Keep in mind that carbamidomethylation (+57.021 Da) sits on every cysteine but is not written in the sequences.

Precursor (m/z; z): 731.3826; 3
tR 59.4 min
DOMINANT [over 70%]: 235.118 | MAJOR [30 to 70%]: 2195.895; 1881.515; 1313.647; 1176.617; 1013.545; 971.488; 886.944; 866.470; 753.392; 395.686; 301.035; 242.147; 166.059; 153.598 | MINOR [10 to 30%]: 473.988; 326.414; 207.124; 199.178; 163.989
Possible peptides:
1) LLPHSAYPHYFLAQIHER (60%)
Identified fragments:
| m/z | ion |
|---|---|
| 199.178 | a2 |
| 753.392 | y6 |
| 866.470 | y7 |
| 1013.545 | y8 |
| 1176.617 | y9 |

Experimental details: organism=Nitrospira moscoviensis. Sample details: run type: fraction series; strain: M-1; genome: NZ_CP011801.1; material: cells; medium: NOB mineral salts medium with nitrite; setting: membrane bioreactor, steady state; extract: soluble protein fraction, high pH reversed-phase fractionated; fraction: high pH fraction 7. Proteolysis: trypsin. Acquisition was done on Q Exactive.